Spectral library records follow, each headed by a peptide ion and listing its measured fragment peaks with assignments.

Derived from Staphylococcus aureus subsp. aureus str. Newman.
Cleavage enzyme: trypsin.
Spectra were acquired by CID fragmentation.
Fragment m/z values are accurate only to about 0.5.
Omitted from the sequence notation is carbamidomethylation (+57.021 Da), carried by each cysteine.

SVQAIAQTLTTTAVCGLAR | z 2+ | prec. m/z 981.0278
'576.39','32' y(5)
'675.31','14' y(6)
'698.31','8' b(7)
'746.54','12' y(7)
'781.45','10' b(8)-H2O
'801.75','9'
'817.66','12'
'845.43','9'
'846.61','9'
'847.53','22' y(8)
'850.74','15'
'861.59','10'
'879.51','11'
'894.75','15'
'895.63','12'
'910.60','8'
'912.66','10' b(9)
'913.57','8'
'933.73','12'
'937.83','8' y(18)++
'948.57','21' y(9)
'949.55','9' y(9) iso1
'954.74','17'
'963.38','100'
'964.44','16'
'1013.70','11' b(10)
'1014.70','11'
'1045.69','8'
'1047.53','12'
'1048.59','15'
'1049.76','47' y(10)
'1050.67','25' y(10) iso1
'1078.60','14'
'1099.66','20'
'1110.69','9'
'1112.58','67'
'1113.34','12'
'1127.62','10'
'1130.05','9'
'1145.05','9'
'1146.75','18'
'1150.46','16'
'1162.51','20' y(11)
'1163.78','17'
'1178.85','19'
'1199.25','28'
'1213.09','14'
'1222.31','15'
'1242.99','13'
'1245.78','12' y(12)-H2O
'1263.66','11' y(12)
'1273.89','8'
'1291.75','10'
'1316.69','11'
'1318.07','9'
'1348.84','10'
'1385.93','13' b(14)
'1386.85','19'
'1391.96','16' y(13)
'1460.86','10'
'1462.91','13' y(14)
'1470.05','9'
'1489.76','15'
'1717.10','11'
Confidence: 99%